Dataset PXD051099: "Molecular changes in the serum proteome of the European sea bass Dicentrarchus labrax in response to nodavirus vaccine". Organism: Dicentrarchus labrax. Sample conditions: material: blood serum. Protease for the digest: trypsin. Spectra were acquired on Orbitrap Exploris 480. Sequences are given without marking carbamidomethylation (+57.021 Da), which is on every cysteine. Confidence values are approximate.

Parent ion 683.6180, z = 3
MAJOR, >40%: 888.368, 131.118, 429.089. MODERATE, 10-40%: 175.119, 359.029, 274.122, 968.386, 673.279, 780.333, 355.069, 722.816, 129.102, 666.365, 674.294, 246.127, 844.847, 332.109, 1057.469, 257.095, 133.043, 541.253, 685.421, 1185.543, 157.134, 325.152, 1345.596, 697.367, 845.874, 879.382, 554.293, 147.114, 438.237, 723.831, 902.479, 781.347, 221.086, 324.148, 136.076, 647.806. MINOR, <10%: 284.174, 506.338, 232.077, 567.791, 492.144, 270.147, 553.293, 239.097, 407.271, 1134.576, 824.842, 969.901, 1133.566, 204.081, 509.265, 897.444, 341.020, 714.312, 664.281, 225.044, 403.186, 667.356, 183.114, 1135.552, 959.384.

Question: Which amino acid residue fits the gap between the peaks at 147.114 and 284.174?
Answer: It works out to 137.060, which fits histidine (H) (residue mass 137.059).

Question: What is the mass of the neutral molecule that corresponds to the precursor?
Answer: First m/z − 1.00728, then × 3: 2047.832 Da.

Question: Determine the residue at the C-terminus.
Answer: Residue: lysine (K).

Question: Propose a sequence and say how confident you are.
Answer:
1. LCSEDVCQCAERPCHK - 0.99

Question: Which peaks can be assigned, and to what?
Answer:
* 888.368 = y14²⁺
* 274.122 = b2
* 968.386 = y15²⁺
* 673.279 = y10²⁺
* 780.333 = y12²⁺
* 722.816 = y11²⁺
* 129.102 = y1-H2O
* 246.127 = a2
* 844.847 = y13²⁺
* 332.109 = internal SED
* 1057.469 = y8
* 133.043 = imm C(cam)
* 541.253 = y4
* 1185.543 = y9
* 697.367 = y5
* 147.114 = y1
* 284.174 = y2
* 492.144 = internal CSED
* 897.444 = y7
* 714.312 = y11-NH3²⁺
* 664.281 = y10-H2O²⁺
* 959.384 = y15-H2O²⁺